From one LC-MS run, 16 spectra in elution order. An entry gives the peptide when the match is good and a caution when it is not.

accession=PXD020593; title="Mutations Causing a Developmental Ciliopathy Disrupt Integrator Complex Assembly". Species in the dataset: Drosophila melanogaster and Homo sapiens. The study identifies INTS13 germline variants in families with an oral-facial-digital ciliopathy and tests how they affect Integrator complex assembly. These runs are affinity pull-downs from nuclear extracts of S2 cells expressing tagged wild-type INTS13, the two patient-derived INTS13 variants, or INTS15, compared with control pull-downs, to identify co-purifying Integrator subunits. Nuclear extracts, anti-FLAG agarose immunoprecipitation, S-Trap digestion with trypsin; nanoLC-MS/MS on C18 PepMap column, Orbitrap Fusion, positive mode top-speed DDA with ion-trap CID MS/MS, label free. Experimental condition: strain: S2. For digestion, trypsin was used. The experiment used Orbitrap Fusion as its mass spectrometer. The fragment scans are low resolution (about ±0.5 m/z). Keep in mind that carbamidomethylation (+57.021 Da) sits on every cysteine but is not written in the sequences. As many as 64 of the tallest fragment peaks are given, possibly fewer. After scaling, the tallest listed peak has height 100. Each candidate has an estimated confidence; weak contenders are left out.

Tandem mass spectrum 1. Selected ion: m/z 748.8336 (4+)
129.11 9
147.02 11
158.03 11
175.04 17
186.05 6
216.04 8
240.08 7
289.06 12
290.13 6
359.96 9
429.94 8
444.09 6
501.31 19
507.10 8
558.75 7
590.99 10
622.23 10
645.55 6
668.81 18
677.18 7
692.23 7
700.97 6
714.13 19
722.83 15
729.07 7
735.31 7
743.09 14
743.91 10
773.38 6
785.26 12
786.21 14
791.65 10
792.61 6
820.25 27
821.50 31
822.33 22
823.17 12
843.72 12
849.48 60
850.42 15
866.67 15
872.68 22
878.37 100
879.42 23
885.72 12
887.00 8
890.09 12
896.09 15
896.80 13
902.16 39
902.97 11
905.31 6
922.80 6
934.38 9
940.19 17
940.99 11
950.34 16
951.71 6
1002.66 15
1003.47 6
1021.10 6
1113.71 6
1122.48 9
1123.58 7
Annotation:
507.10: y5
622.23: y6
444.09: y8^2
558.75: y10^2
722.83: y13^2
773.38: y14^2
821.50: y15^2
885.72: y16^2
590.99: y16^3
950.34: y17^2
677.18: y18^3
849.48: y23^3
878.37: y24^3
902.16: y25^3
289.06: b3
359.96: b4
147.02: a2
158.03: y1-NH3 or b2-NH3
175.04: y1 or b2
940.19: y26^3 or b27^3
1122.48: y20^2 or b21^2
ID: SSNASSSQSQEEKPTSQLNN(+0.98)HQDASSSR, 0.55 / SSNASSSQSQEEKPTSQLN(+0.98)NHQDASSSR, 0.40
Measured neutral mass: 2991.305 Da

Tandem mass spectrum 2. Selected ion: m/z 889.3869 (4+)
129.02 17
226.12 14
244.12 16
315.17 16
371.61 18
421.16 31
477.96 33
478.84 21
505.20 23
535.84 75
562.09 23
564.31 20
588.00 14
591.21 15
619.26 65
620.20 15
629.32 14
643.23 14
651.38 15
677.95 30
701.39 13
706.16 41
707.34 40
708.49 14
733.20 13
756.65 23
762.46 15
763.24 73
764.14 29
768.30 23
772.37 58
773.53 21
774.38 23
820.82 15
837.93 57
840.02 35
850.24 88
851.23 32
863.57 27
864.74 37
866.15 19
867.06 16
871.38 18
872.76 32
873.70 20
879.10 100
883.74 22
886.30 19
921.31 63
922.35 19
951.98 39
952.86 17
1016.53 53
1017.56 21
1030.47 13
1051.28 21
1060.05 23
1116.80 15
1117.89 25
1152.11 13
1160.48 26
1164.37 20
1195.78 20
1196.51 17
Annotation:
505.20: y5
562.09: y6
619.26: y7
706.16: y8
763.24: y9
850.24: y10
921.31: y11
1164.37: y13
762.46: y17^2
883.74: y19^2
643.23: b5
371.61: b6^2
421.16: b7^2
535.84: b9^2
564.31: b10^2
651.38: b12^2
772.37: b14^2
837.93: b15^2
951.98: b18^2
1016.53: b19^2
677.95: b19^3
1060.05: b20^2
1116.80: b21^2
1160.48: b22^2
129.02: a1
1196.51: b11-H2O or b23^2
620.20: y7 isotope
764.14: y9 isotope
851.23: y10 isotope
922.35: y11 isotope
ID: RRNESVVNN(+0.98)GSSLEMGGNESNSANEASGSGGGSGER, 0.70 / RRNESVVN(+0.98)NGSSLEMGGNESNSANEASGSGGGSGER, 0.25
Measured neutral mass: 3553.518 Da

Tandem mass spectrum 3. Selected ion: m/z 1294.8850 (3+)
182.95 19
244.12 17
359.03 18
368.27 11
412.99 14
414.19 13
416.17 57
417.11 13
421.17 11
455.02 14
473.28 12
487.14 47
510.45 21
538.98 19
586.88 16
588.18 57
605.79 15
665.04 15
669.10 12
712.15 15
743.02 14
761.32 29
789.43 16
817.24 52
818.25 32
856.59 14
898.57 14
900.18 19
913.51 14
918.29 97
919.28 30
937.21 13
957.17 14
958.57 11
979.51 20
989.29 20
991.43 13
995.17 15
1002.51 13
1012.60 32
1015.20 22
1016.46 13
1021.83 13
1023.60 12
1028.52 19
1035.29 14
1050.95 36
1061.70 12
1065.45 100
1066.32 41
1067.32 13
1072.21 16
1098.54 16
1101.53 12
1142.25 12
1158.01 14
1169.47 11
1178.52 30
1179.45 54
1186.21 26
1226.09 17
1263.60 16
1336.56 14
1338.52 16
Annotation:
359.03: y3
416.17: y4
487.14: y5
588.18: y6
817.24: y9
918.29: y10
1065.45: y11
1178.52: y12
1336.56: y14
1021.83: b19^2
244.12: y5^2 or y2-H2O
818.25: y9 isotope
919.28: y10 isotope
1066.32: y11 isotope
ID: LSESEGQHGSEENENN(+0.98)GENATSSSASALFTGGDTAGPSR, 0.50 / LSESEGQHGSEENEN(+0.98)NGENATSSSASALFTGGDTAGPSR, 0.10 / LSESEGQHGSEEN(+0.98)ENNGENATSSSASALFTGGDTAGPSR, 0.10 / LSESEGQHGSEENENNGEN(+0.98)ATSSSASALFTGGDTAGPSR, 0.10
Measured neutral mass: 3881.633 Da

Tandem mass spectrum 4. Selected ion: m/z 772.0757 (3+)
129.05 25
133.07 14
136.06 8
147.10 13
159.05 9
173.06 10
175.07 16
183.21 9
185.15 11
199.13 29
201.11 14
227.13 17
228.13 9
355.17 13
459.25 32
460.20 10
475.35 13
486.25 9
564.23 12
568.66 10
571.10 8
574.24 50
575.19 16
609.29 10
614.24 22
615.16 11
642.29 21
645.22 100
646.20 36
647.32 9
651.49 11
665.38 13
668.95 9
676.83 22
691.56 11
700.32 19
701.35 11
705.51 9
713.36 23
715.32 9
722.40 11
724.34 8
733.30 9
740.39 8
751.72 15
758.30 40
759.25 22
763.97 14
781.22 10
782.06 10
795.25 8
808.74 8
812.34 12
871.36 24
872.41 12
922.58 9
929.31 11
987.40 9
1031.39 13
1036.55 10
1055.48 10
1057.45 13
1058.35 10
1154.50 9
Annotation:
175.07: y1
459.25: y4
574.24: y5
645.22: y6
758.30: y7
1031.39: y9
227.13: b2
355.17: b3
1055.48: b10
1154.50: b11
642.29: b12^2
722.40: b13^2
740.39: y7-H2O
713.36: b13-H2O^2
199.13: a2
871.36: y8 or b16^2
460.20: y4 isotope
575.19: y5 isotope
646.20: y6 isotope
759.25: y7 isotope
ID: IIQSEKPTASVECLIAN(+0.98)GVQR, 0.95
Elemental formula: C98H168N28O34S
Measured neutral mass: 2313.205 Da
Residues the ladder does not order: S4-S10, G18-Q20

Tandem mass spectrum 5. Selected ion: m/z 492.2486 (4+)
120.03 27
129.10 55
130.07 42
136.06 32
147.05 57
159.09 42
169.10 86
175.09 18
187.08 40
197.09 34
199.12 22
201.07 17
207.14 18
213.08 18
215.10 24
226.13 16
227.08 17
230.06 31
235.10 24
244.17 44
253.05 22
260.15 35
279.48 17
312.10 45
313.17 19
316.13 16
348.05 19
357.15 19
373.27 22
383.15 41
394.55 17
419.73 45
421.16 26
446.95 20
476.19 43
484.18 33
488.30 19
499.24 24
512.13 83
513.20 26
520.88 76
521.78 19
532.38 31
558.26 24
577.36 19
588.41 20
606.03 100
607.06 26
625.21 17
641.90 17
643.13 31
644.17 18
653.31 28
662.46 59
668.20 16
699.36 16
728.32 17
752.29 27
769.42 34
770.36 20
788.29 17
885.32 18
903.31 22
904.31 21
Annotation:
147.05: y1
260.15: y2
373.27: y3
187.08: y3^2
488.30: y4
903.31: y7
520.88: y8^2
577.36: y9^2
606.03: y10^2
662.46: y11^2
197.09: b2
312.10: b3
383.15: b4
512.13: b5
643.13: b6
532.38: b10^2
129.10: y1-H2O
169.10: a2
625.21: b6-H2O or y5
728.32: a7 or y12^2
788.29: y6 or b14-H2O^2
885.32: y15^2 or y7-H2O
136.06: imm. Y
513.20: b5 isotope
ID: PVDAEMLGLHDYHDIIK, 0.99
Elemental formula: C88H136N22O27S
Measured neutral mass: 1964.965 Da
Residues the ladder does not order: P1-V2, D11-H13

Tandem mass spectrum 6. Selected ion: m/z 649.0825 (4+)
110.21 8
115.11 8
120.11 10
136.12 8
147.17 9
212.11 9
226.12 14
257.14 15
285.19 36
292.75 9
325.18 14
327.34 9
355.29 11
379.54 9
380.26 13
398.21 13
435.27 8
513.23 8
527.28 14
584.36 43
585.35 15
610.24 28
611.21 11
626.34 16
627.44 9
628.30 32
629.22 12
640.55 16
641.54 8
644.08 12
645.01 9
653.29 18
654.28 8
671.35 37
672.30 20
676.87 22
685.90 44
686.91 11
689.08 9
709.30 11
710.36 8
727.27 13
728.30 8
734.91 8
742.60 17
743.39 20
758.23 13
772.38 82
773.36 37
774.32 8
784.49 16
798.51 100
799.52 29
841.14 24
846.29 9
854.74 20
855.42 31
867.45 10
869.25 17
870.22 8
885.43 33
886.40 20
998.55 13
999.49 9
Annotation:
147.17: y1
584.36: y5
292.75: y5^2
671.35: y6
772.38: y7
885.43: y8
998.55: y9
285.19: b2
398.21: b3
527.28: b4
628.30: b5
685.90: b12^2
798.51: b14^2
854.74: b15^2
867.45: y8-H2O
380.26: b3-H2O
610.24: b5-H2O
709.30: b6-H2O
676.87: b12-H2O^2
257.14: a2
120.11: imm. F
585.35: y5 isotope
611.21: b5-H2O isotope
629.22: b5 isotope
672.30: y6 isotope
773.36: y7 isotope
886.40: y8 isotope
999.49: y9 isotope
ID: HFIETVSN(+0.98)GHSCPQLLTSPNLIK, 0.90
Elemental formula: C114H181N31O36S
Measured neutral mass: 2592.301 Da
Residues the ladder does not order: H1-F2, V6-C12, P13-Q14, P19-I22

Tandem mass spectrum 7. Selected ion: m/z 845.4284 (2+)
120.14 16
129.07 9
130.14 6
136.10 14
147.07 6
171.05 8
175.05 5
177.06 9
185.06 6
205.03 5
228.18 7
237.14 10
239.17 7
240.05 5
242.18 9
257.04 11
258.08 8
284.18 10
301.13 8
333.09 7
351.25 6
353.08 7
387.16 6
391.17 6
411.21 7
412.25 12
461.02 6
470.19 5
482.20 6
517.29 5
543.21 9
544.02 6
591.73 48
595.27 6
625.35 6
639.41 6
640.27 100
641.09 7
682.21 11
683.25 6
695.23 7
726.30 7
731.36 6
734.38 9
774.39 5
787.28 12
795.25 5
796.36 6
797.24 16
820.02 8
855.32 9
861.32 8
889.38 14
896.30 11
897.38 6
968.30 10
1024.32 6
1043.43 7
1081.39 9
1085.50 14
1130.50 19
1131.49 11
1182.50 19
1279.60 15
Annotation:
147.07: y1
411.21: y3
482.20: y4
595.27: y5
682.21: y6
797.24: y7
896.30: y8
1043.43: y9
1130.50: y10
205.03: b2
333.09: b3
461.02: b4
1279.60: b12
734.38: y13-H2O^2
543.21: b5-NH3
177.06: a2
120.14: imm. F
136.10: imm. Y
683.25: y6 isotope
897.38: y8 isotope
1131.49: y10 isotope
ID: GFQQVSFVN(+0.98)SIATYK, 0.95
Elemental formula: C78H116N18O24
Measured neutral mass: 1688.842 Da
Residues the ladder does not order: G1-F2, T13-Y14

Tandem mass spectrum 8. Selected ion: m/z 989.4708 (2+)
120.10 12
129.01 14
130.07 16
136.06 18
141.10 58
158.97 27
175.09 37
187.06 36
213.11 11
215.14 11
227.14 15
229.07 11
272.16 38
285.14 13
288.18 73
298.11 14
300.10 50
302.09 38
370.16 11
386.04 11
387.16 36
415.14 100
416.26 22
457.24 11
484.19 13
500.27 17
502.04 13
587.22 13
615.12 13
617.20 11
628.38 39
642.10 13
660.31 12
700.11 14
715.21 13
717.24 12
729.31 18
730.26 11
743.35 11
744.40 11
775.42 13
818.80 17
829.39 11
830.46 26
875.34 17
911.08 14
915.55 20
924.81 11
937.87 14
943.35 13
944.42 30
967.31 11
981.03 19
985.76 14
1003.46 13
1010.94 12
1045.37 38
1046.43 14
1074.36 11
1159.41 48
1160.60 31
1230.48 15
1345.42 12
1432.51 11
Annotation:
175.09: y1
288.18: y2
500.27: y4
628.38: y5
743.35: y6
830.46: y7
944.42: y8
1045.37: y9
1159.41: y10
1230.48: y11
1432.51: y13
300.10: b2
415.14: b3
370.16: y3-NH3
615.12: b5-H2O
272.16: a2
387.16: y3 or a3
158.97: imm. W
416.26: b3 isotope
1046.43: y9 isotope
1160.60: y10 isotope
ID: IWDMSDANTNSN(+0.98)QLVLR, 0.95
Elemental formula: C83H132N24O30S
Measured neutral mass: 1976.927 Da
Residues the ladder does not order: I1-W2, S5-D6, L14-V15

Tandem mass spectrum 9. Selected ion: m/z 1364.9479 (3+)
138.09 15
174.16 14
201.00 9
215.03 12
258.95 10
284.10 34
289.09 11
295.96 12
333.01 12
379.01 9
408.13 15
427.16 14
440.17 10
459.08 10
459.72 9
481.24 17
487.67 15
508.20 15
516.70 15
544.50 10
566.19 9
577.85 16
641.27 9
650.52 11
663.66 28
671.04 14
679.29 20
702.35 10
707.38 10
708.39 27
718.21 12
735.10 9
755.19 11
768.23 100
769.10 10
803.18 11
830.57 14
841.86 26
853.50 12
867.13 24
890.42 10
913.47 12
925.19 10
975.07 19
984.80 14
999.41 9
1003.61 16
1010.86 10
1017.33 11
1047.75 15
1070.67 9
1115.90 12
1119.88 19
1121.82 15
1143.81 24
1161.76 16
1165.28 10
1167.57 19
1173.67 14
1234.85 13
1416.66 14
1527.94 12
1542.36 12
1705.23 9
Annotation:
459.08: y4
768.23: y7
708.39: y12^2
201.00: b2
544.50: b5
641.27: b6
284.10: b3-H2O
769.10: y7 isotope
ID: TVTLEPCNHLSICNTCAESVTECPYCQVPVITTHT picked at isotope +1, 0.85
Elemental formula: C170H271N47O60S5
Measured neutral mass: 4091.822 Da (M+1 peak)
Residues the ladder does not order: T1-V2, T3-E5, C7-C23, P24-V28, P29-I31, T32-T35

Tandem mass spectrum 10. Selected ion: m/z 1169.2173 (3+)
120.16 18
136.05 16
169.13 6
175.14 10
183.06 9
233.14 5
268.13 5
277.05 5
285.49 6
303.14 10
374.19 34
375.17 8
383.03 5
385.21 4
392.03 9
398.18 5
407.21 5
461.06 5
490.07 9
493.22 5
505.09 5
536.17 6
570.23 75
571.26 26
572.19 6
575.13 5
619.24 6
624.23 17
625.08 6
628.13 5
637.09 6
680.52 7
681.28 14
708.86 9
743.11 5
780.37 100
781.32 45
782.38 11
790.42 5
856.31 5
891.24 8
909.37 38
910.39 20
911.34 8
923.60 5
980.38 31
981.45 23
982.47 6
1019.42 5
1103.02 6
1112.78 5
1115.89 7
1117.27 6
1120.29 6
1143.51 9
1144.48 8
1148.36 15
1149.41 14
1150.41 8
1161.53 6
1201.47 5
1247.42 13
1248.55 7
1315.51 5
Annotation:
175.14: y1
303.14: y2
374.19: y3
570.23: y5
780.37: y7
909.37: y8
980.38: y9
1143.51: y10
1315.51: y12
708.86: y13^2
790.42: y14^2
856.31: b8
1019.42: b9
1148.36: b10
1247.42: b11
624.23: b11^2
493.22: b5-H2O
183.06: a2
120.16: imm. F
136.05: imm. Y
375.17: y3 isotope
571.26: y5 isotope
781.32: y7 isotope
910.39: y8 isotope
981.45: y9 isotope
1144.48: y10 isotope
1248.55: b11 isotope
ID: LPQTATEDYEVLFEDSSYTN(+0.98)GYAEPLPVAQR picked at isotope +1, 0.90
Elemental formula: C156H230N36O56
Measured neutral mass: 3504.630 Da (M+1 peak)
Residues the ladder does not order: L1-D8, L12-S17, N20-G21, P25-L26, P27-V28

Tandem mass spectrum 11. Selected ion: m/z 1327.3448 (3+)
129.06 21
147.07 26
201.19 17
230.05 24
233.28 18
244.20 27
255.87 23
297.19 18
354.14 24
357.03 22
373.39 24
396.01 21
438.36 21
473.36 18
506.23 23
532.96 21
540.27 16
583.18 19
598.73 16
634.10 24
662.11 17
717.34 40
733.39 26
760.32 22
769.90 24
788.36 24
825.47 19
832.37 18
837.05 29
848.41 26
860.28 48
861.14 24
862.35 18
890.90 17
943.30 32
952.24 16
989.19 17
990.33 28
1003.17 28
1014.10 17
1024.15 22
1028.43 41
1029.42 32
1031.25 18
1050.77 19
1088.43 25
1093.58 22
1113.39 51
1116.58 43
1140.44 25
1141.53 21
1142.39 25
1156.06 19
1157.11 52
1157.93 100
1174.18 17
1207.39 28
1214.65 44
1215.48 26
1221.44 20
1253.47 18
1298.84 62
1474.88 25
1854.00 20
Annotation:
147.07: y1
373.39: y3
717.34: y7
832.37: y8
1028.43: y10
733.39: y14^2
1157.11: y22^2
1214.65: y23^2
1298.84: y25^2
1116.58: y31^3
357.03: b3
860.28: b7
989.19: b8
1253.47: b10
1207.39: b21^2
1088.43: b29^3
1174.18: b32^3
129.06: y1-H2O
861.14: b7 isotope
1029.42: y10 isotope
ID: IKDEFNLETYMPAN(+0.98)GETCVISTPVKIPVDASVSLLK, 0.80
Measured neutral mass: 3979.013 Da

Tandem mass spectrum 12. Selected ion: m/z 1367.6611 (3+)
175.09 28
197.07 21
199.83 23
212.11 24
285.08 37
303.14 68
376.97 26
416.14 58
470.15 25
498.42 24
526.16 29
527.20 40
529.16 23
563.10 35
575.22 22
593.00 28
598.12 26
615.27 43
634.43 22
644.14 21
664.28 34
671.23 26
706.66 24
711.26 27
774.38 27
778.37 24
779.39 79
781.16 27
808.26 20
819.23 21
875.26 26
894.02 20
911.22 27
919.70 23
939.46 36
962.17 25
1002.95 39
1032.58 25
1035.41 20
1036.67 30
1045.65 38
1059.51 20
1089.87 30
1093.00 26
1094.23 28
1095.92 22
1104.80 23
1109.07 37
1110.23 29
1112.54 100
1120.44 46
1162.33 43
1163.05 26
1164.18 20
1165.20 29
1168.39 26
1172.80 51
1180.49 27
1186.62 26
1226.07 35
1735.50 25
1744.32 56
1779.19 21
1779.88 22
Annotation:
175.09: y1
781.16: y7
1002.95: y18^2
1226.07: y22^2
1779.19: y32^2
303.14: b3
416.14: b4
615.27: b6
285.08: b3-H2O
526.16: b5-H2O
527.20: b5-NH3
598.12: b6-NH3
808.26: b8-NH3
939.46: b9-NH3
1180.49: b11-NH3 or y32-H2O^3
ID: TSNLQAPIMQLEGHEGEIFTAEFHPEGELLLSSGFDR picked at isotope +1, 0.80 / TSNLQAPIMQ(+0.98)LEGHEGEIFTAEFHPEGELLLSSGFDR, 0.10
Measured neutral mass: 4099.961 Da (M+1 peak)

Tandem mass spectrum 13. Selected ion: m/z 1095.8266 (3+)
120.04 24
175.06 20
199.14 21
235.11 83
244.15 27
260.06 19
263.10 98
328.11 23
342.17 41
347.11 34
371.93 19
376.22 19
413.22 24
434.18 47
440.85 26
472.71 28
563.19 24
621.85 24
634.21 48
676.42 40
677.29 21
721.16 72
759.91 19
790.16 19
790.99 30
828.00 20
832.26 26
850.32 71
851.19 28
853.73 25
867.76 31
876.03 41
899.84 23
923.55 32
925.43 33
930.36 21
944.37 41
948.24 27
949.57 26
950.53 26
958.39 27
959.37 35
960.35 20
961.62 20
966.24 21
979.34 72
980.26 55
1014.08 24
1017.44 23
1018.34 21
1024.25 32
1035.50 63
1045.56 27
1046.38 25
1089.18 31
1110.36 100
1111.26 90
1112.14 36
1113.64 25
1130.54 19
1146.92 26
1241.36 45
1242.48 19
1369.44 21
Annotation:
175.06: y1
347.11: y3
434.18: y4
563.19: y5
634.21: y6
721.16: y7
850.32: y8
979.34: y9
1110.36: y10
1241.36: y11
1369.44: y12
263.10: b2
376.22: b3
790.16: b7
923.55: b17^2
959.37: b18^2
832.26: y8-H2O
1014.08: b19-H2O^2
235.11: a2
120.04: imm. F
851.19: y8 isotope
980.26: y9 isotope
1242.48: y11 isotope
ID: DFIN(+0.98)GELLAHLYASGDQAQMMEESAESATR, 0.85
Elemental formula: C138H213N37O52S2
Measured neutral mass: 3284.458 Da
Residues the ladder does not order: D1-F2, N4-L7, L8-Q17, A28-T29

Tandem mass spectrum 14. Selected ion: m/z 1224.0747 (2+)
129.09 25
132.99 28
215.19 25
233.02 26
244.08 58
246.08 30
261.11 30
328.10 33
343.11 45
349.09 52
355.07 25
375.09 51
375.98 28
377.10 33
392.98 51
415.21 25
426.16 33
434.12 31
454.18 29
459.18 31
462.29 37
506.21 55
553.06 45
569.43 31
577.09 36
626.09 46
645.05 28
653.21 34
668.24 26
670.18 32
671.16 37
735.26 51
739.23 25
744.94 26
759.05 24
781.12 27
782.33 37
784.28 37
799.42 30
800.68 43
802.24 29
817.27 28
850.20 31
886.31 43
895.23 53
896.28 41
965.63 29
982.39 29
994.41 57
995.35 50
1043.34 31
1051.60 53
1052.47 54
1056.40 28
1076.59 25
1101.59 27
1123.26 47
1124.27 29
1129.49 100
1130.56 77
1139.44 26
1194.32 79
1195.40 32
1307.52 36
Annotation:
349.09: y3
462.29: y4
577.09: y5
735.26: y7
895.23: y8
994.41: y9
1123.26: y10
1194.32: y11
1307.52: y12
817.27: y15^2
233.02: b2
392.98: b3
506.21: b4
653.21: b5
1139.44: b9
129.09: y1-H2O
375.09: b3-H2O
1124.27: y10 isotope
1195.40: y11 isotope
ID: MTCLFCLNVLAEVCGTDITTK picked at isotope +1, 0.95
Elemental formula: C103H172N26O34S4
Measured neutral mass: 2446.135 Da (M+1 peak)
Residues the ladder does not order: M1-T2, L7-V9, G15-T16, T19-K21

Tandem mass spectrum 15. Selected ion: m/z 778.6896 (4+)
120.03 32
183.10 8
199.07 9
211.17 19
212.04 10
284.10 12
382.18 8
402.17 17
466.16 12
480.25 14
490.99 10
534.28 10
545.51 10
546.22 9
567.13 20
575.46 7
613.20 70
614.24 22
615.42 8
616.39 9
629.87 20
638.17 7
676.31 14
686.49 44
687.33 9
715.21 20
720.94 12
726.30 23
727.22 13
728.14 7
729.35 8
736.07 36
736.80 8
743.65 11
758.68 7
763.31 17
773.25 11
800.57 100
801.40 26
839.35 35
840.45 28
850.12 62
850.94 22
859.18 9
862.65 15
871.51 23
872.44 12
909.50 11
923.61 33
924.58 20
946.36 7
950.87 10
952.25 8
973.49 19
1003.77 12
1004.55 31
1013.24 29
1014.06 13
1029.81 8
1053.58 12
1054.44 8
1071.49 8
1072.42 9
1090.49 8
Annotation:
402.17: y4
613.20: y6
726.30: y7
839.35: y8
1053.58: y10
763.31: b7
382.18: b7^2
480.25: b9^2
1090.49: b10
629.87: b12^2
686.49: b13^2
736.07: b14^2
800.57: b15^2
850.12: b16^2
923.61: b17^2
973.49: b18^2
720.94: b20^3
1071.49: b20-H2O^2
120.03: imm. F
614.24: y6 isotope
727.22: y7 isotope
1054.44: y10 isotope
ID: SSVRPVHPVMPALVEVFVNTLIIPNPTGK, 0.99
Elemental formula: C143H235N37O38S
Measured neutral mass: 3110.729 Da
Residues the ladder does not order: S1-H7, P8-V9, P11-A12, P24-N25, P26-K29

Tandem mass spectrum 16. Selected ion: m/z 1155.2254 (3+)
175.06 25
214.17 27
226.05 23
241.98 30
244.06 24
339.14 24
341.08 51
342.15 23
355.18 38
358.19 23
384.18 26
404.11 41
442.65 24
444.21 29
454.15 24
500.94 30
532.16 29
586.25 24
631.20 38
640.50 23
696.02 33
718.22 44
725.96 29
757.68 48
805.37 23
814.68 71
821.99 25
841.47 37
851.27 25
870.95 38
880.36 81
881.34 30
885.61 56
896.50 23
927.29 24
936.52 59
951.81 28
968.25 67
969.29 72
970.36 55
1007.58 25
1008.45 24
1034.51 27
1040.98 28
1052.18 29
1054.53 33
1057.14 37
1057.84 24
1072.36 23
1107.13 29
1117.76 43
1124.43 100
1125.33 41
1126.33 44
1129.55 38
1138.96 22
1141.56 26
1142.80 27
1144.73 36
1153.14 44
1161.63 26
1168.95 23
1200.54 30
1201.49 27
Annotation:
175.06: y1
404.11: y3
631.20: y5
718.22: y6
881.34: y7
968.25: y8
1124.43: y10
358.19: b3
1200.54: b10
880.36: b15^2
936.52: b16^2
1057.14: b18^2
870.95: b15-H2O^2
927.29: b16-H2O^2
1125.33: y10 isotope
1201.49: b10 isotope
ID: LDEIREEGEESPNEMLIQLLGVSYSNLNDR picked at isotope +1, 0.45 / LDEIREEGEESPN(+0.98)EMLIQLLGVSYSNLNDR, 0.35 / LDEIREEGEESPNEMLIQ(+0.98)LLGVSYSNLNDR, 0.05
Measured neutral mass: 3462.654 Da (M+1 peak)